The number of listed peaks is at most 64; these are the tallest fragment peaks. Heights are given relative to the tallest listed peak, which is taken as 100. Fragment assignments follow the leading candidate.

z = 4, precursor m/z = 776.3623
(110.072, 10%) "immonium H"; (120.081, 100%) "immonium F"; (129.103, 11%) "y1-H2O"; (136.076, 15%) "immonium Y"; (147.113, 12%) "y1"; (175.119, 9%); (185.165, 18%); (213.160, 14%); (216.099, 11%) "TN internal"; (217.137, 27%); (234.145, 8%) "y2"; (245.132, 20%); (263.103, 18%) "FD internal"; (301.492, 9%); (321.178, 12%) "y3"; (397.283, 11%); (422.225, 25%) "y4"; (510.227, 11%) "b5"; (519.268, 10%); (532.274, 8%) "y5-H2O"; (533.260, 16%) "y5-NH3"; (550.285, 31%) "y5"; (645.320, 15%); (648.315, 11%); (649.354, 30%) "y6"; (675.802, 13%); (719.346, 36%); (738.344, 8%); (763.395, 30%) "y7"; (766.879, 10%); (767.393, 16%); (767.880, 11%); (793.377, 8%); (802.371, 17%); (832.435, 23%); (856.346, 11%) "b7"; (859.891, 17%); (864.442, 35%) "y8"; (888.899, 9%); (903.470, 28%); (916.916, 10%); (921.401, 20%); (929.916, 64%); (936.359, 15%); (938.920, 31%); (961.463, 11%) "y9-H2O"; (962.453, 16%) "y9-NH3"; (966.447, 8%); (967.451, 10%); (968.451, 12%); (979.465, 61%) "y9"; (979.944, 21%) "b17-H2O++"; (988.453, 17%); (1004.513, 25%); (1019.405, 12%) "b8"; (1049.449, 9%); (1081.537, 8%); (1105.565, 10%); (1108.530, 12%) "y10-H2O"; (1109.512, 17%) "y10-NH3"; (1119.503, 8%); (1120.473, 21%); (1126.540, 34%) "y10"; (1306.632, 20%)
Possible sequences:
  GDTVHC(+57.02)WYTGK(+58.01)LQDGTVFDTNVQTSSK (0.35)
Neutral mass: 3101.420 Da

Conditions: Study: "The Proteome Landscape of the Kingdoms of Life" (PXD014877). Sample details: organism: Gallus gallus; fraction: high-pH fraction 7. Peptides were produced with trypsin as the protease. The spectra come from Q Exactive, and fragmentation was by HCD.